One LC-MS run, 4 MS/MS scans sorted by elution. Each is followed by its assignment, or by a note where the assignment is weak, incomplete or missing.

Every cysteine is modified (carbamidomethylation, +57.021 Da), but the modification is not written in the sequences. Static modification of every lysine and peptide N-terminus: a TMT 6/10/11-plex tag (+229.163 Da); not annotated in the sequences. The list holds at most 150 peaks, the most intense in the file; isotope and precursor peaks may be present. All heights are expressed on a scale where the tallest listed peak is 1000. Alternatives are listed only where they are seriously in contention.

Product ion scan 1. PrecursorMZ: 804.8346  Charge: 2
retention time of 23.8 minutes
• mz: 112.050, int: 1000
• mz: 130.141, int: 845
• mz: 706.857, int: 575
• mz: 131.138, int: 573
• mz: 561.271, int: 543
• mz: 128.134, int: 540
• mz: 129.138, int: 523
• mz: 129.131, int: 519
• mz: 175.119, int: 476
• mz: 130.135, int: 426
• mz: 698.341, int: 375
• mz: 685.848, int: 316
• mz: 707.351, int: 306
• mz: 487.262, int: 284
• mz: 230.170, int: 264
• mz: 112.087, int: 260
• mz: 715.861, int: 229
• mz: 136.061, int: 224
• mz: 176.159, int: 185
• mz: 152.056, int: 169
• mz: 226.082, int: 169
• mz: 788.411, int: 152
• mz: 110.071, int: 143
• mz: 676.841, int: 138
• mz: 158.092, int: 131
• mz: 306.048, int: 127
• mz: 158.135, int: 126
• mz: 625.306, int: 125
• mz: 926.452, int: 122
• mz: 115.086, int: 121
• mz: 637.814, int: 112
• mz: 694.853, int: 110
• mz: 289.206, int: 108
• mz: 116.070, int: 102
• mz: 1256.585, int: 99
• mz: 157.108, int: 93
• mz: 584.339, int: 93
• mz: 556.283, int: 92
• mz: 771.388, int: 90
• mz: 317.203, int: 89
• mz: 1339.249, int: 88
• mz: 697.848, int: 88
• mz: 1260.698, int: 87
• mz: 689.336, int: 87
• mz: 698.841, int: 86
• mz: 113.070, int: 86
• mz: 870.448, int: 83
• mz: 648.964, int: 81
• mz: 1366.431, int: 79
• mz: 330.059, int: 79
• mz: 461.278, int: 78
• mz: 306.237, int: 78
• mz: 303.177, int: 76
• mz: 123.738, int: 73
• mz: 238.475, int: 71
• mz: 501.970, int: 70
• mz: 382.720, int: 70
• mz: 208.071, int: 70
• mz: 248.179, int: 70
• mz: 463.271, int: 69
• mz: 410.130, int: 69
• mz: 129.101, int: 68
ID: SEDARS(ph)S(ph)PSQR
Confidence: 0.95
Cleavages seen: 6 of 10 | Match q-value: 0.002 | Source protein: DNA replication licensing factor MCM4 (MCM4, P33991) | Species: Homo sapiens
Annotated peaks:
175.119  y1
303.177  y2
487.262  y4
317.203  b1
561.271  b3
788.411  b5
157.108  y1-H2O
158.092  y1-NH3
556.283  y5-H3PO4
771.388  b5-NH3
289.206  a1
112.087  imm. R-NH3
230.170  tag ion
128.134  reporter
129.131  reporter
129.138  reporter
130.135  reporter
130.141  reporter
131.138  reporter

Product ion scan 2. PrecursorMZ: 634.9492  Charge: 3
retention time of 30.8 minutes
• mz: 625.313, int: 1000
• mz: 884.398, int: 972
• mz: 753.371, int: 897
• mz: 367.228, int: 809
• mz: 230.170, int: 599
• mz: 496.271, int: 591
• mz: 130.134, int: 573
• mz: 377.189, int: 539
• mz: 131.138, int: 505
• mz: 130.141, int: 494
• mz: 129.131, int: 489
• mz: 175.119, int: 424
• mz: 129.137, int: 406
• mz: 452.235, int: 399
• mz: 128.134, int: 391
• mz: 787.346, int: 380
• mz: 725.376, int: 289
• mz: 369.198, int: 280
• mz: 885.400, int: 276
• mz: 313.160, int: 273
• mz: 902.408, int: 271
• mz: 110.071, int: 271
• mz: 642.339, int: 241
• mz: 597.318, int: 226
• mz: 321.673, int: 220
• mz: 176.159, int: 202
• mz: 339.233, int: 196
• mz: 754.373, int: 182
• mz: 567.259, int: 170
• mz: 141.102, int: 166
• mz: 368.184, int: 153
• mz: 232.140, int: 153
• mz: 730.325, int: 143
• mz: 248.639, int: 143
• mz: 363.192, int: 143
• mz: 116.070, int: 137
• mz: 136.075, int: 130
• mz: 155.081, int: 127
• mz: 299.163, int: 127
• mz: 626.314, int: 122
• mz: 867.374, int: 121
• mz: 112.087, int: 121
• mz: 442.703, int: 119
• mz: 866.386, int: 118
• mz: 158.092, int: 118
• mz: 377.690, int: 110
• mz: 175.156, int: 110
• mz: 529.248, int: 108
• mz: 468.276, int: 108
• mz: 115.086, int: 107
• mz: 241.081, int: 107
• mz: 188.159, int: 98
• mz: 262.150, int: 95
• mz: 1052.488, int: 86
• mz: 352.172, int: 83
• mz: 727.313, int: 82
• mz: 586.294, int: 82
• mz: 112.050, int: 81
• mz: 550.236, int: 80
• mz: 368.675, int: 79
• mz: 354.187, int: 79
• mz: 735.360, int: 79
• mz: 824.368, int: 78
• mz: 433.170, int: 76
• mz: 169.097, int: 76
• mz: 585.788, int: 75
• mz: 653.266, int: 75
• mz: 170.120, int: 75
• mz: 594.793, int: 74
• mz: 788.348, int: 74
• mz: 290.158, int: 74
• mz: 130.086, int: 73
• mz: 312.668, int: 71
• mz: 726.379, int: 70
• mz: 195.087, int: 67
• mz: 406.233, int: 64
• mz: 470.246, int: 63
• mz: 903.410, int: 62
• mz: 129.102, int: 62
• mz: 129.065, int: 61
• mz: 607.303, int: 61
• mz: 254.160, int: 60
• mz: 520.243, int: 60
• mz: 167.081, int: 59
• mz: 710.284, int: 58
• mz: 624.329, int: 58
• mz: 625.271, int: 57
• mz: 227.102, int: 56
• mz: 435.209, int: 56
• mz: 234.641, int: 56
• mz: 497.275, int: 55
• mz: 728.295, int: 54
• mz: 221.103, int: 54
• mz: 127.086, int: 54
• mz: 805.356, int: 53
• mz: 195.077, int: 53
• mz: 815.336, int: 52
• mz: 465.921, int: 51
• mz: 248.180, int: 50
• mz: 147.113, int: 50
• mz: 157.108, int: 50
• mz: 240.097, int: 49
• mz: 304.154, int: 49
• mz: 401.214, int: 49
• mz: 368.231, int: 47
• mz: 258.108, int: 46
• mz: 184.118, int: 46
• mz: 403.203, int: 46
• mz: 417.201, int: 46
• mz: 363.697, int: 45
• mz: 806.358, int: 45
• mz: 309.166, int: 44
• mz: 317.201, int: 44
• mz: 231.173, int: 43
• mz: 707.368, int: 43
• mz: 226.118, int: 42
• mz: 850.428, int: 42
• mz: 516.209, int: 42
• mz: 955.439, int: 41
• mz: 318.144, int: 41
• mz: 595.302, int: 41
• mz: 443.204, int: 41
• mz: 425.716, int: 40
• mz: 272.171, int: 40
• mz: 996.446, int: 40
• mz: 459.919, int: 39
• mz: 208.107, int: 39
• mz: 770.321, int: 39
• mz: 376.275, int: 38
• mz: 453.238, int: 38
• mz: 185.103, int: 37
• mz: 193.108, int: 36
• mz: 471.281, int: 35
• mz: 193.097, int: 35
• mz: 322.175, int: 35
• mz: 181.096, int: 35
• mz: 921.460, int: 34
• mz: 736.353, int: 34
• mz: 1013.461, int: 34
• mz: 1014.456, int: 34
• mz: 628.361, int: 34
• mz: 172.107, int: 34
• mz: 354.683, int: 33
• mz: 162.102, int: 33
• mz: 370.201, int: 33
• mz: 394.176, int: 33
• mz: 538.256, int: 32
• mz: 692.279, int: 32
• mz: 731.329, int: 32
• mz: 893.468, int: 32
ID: HEEQPAPGYDT(ph)HGR
Confidence: 0.99
Cleavages seen: 9 of 13 | Source protein: Tight junction protein 1 (TJP1, Q07157) | Species: Homo sapiens
Annotated peaks:
175.119  y1
232.140  y2
369.198  y3
185.103  y3++
367.228  b1
184.118  b1++
496.271  b2
248.639  b2++
625.313  b3
313.160  b3++
753.371  b4
377.189  b4++
850.428  b5
425.716  b5++
921.460  b6
157.108  y1-H2O
158.092  y1-NH3
352.172  y3-NH3
452.235  y4-H3PO4
567.259  y5-H3PO4
730.325  y6-H3PO4
787.346  y7-H3PO4
394.176  y7-H3PO4++
884.398  y8-H3PO4
442.703  y8-H3PO4++
955.439  y9-H3PO4
1052.488  y10-H3PO4
607.303  b3-H2O
304.154  b3-H2O++
735.360  b4-H2O
368.184  b4-H2O++
368.675  b4-NH3++
417.201  b5-NH3++
339.233  a1
468.276  a2
597.318  a3
725.376  a4
893.468  a6
127.086  internal-PG-CO
141.102  internal-PA-CO
155.081  internal-PG
169.097  internal-PA
195.087  internal-HG
226.118  internal-QP
240.097  internal-EQ-H2O
258.108  internal-EQ
318.144  internal-PGY
433.170  internal-PGYD
110.071  imm. H
112.087  imm. R-NH3
136.075  imm. Y
230.170  tag ion
128.134  reporter
129.131  reporter
129.137  reporter
130.134  reporter
130.141  reporter
131.138  reporter
231.173  tag ion isotope
368.231  b1 isotope
370.201  y3 isotope
377.690  b4++ isotope
443.204  y8-H3PO4++ isotope
453.238  y4-H3PO4 isotope
497.275  b2 isotope
626.314  b3 isotope
726.379  a4 isotope
731.329  y6-H3PO4 isotope
754.373  b4 isotope
788.348  y7-H3PO4 isotope
885.400  y8-H3PO4 isotope

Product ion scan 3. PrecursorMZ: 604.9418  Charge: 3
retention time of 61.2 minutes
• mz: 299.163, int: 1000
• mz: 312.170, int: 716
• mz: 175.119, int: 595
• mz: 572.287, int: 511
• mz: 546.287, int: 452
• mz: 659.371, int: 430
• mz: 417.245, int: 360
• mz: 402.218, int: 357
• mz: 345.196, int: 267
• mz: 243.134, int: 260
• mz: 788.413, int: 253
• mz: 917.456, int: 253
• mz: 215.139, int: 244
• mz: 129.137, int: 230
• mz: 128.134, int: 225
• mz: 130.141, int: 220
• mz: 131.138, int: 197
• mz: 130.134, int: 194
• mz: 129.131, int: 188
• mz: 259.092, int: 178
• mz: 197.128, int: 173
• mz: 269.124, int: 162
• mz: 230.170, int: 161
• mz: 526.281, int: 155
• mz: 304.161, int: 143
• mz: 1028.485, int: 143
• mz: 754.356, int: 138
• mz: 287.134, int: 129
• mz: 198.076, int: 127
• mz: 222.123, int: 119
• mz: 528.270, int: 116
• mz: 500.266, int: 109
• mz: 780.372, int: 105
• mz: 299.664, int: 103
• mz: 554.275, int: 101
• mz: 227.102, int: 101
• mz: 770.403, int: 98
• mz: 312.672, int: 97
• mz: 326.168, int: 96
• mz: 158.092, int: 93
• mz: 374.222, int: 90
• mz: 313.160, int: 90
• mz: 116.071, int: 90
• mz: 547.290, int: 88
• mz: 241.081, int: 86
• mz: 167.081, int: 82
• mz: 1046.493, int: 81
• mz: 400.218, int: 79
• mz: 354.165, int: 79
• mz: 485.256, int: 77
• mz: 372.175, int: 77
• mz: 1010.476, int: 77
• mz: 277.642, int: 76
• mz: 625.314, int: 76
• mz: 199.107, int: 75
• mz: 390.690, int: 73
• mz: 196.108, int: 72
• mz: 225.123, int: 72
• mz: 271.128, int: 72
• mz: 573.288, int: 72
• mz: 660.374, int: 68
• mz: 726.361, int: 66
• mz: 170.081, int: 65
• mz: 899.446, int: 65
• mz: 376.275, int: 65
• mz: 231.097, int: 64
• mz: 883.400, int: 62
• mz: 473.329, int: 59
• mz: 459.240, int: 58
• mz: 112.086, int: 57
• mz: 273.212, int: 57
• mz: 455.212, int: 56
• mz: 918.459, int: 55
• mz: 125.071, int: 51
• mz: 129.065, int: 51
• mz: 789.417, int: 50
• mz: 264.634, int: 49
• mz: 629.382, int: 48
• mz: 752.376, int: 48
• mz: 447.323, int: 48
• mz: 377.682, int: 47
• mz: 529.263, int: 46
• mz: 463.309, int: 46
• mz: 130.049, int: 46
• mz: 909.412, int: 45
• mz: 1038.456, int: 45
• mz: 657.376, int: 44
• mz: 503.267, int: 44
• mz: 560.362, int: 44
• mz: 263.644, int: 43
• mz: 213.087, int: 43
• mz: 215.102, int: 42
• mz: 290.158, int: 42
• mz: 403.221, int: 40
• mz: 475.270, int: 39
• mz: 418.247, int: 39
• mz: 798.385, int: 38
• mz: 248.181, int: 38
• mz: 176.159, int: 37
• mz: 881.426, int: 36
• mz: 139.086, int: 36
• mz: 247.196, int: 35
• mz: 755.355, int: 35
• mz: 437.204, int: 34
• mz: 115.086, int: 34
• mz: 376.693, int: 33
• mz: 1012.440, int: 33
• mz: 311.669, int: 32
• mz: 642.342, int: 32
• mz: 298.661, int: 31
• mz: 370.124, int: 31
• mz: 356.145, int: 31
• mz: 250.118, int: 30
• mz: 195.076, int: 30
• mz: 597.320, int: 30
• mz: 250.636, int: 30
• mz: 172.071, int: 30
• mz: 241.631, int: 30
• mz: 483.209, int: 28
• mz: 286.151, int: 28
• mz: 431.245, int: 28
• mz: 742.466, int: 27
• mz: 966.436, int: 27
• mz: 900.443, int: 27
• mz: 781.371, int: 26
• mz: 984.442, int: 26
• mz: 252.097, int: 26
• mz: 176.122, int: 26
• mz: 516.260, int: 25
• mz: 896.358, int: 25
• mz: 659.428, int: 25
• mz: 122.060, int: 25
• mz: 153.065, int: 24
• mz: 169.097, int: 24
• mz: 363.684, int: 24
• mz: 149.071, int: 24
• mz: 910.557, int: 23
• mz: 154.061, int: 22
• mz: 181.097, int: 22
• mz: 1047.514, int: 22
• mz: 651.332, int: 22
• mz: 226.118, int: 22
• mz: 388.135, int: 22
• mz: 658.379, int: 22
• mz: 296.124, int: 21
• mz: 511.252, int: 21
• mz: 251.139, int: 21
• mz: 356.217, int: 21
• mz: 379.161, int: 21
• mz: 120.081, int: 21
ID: DGTS(ph)PEEEIEIER
Confidence: 0.98
Cleavages seen: 11 of 12 | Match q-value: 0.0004 | Source protein: ESF1 homolog (ESF1, Q9H501) | Species: Homo sapiens
Annotated peaks:
175.119  y1
304.161  y2
417.245  y3
546.287  y4
659.371  y5
788.413  y6
917.456  y7
1046.493  y8
345.196  b1
402.218  b2
503.267  b3
896.358  b6
158.092  y1-NH3
286.151  y2-H2O
287.134  y2-NH3
400.218  y3-NH3
529.263  y4-NH3
642.342  y5-NH3
770.403  y6-H2O
899.446  y7-H2O
1028.485  y8-H2O
485.256  b3-H2O
798.385  b6-H3PO4
374.222  a2
475.270  a3
199.107  internal-PE-CO
215.139  internal-EI-CO
225.123  internal-EI-H2O
227.102  internal-PE
231.097  internal-EE-CO
241.081  internal-EE-H2O
243.134  internal-EI
259.092  internal-EE
354.165  internal-EEI-H2O
356.145  internal-PEE
356.217  internal-IEI
370.124  internal-EEE-H2O
372.175  internal-EEI
388.135  internal-EEE
112.086  imm. R-NH3
230.170  tag ion
128.134  reporter
129.131  reporter
129.137  reporter
130.134  reporter
130.141  reporter
131.138  reporter
176.122  y1 isotope
403.221  b2 isotope
418.247  y3 isotope
547.290  y4 isotope
660.374  y5 isotope
789.417  y6 isotope
900.443  y7-H2O isotope
918.459  y7 isotope

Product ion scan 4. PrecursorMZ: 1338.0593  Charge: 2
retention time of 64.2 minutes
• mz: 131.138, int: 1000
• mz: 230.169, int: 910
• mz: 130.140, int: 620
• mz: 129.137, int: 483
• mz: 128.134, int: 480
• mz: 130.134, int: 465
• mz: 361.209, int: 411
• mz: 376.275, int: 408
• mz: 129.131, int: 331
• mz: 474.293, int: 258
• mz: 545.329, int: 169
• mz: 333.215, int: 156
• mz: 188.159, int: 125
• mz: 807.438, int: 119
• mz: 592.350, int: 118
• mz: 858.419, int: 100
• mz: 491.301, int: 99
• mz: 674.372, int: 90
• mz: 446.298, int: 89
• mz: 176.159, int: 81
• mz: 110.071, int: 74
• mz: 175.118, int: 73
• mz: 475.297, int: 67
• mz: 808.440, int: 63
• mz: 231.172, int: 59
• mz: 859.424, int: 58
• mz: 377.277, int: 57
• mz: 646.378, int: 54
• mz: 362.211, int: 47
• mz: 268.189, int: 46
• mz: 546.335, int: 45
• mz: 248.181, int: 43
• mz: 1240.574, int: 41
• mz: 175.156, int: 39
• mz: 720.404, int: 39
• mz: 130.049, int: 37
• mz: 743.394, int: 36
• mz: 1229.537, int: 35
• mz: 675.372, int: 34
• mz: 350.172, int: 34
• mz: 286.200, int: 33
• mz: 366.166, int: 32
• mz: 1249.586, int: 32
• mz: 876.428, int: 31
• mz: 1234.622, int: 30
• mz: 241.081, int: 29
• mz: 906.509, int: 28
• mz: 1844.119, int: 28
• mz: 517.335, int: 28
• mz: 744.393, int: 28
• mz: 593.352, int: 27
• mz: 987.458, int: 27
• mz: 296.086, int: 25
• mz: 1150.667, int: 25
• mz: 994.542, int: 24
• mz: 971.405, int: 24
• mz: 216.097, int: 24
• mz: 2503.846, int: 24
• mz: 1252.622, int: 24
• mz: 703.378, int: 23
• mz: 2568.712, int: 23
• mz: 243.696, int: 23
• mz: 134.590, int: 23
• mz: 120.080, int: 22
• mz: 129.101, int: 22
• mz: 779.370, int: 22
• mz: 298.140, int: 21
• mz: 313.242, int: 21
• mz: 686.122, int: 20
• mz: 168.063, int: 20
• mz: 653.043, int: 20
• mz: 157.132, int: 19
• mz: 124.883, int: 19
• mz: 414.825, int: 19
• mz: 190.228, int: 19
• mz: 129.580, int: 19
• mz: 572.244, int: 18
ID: MLAESDES(ph)GDEES(ph)VSQTDK
Confidence: 0.45
Alternative assignments: MLAES(ph)DESGDEES(ph)VSQTDK - 0.30; MLAES(ph)DES(ph)GDEESVSQTDK - 0.25
Source protein: Oxysterol-binding protein 1 (OSBP, P22059) | Species: Homo sapiens
Annotated peaks (first sequence):
376.275  y1
491.301  y2
592.350  y3
720.404  y4
807.438  y5
906.509  y6
361.209  b1
474.293  b2
545.329  b3
674.372  b4
876.428  b6
703.378  y4-NH3
743.394  b5-H2O
858.419  b6-H2O
987.458  b7-H2O
333.215  a1
446.298  a2
517.335  a3
646.378  a4
216.097  internal-SQ
230.169  tag ion
128.134  reporter
129.131  reporter
129.137  reporter
130.134  reporter
130.140  reporter
131.138  reporter
231.172  tag ion isotope
362.211  b1 isotope
377.277  y1 isotope
475.297  b2 isotope
546.335  b3 isotope
593.352  y3 isotope
675.372  b4 isotope
744.393  b5-H2O isotope
808.440  y5 isotope
859.424  b6-H2O isotope

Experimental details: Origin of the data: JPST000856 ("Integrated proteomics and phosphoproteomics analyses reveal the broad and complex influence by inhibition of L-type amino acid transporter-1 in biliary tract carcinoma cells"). This sample is of Homo sapiens origin. Protease used: trypsin. Measurements were performed with Q Exactive as the instrument.